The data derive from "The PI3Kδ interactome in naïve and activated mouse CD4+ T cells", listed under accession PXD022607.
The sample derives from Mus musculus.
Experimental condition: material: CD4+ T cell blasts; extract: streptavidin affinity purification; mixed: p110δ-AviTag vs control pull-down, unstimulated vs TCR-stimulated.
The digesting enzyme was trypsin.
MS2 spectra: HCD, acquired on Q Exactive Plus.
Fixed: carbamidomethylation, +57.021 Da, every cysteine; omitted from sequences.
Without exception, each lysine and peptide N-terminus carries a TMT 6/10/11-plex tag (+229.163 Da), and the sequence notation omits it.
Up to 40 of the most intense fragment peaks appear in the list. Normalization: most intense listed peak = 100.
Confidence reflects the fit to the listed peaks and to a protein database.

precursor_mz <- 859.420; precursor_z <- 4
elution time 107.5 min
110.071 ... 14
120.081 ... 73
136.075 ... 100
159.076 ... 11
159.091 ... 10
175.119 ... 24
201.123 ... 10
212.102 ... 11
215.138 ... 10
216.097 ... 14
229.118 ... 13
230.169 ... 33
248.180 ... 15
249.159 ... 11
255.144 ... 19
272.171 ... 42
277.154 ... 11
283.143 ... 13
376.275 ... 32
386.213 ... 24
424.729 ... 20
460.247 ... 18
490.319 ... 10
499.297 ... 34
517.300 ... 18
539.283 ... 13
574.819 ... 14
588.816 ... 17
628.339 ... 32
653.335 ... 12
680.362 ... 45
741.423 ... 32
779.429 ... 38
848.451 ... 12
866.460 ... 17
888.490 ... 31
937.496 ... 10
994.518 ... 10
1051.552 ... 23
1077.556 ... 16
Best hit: MVGYVSAGTVEYLYSQDGSFYFLELNPR
Match confidence: firm, 99%
Calculated mass: 3433.6743 Da
Explained intensity: 78%
Protein: Acetyl-CoA carboxylase 1 (Acaca, Q5SWU9)
Position in protein: 413-440
Measured neutral mass: 3433.651 Da
Residues whose order the peaks leave open: M1-G3, T9-F20
Ions assigned: 120.081: F immonium, 136.075: Y immonium, 159.076: SA internal, 175.119: y1, 201.123: TV internal, 212.102: NP internal, 216.097: SQ internal, 229.118: VE internal, 230.169: whole tag, 249.159: YL-CO internal, 255.144: y2-NH3, 272.171: y2, 277.154: YL internal, 386.213: y3, 499.297: y4, 517.300: b3, 628.339: y5, 680.362: b4, 741.423: y6, 779.429: b5, 848.451: b6-H2O, 866.460: b6, 888.490: y7, 937.496: b7, 994.518: b8, 1051.552: y8, 1077.556: b9-H2O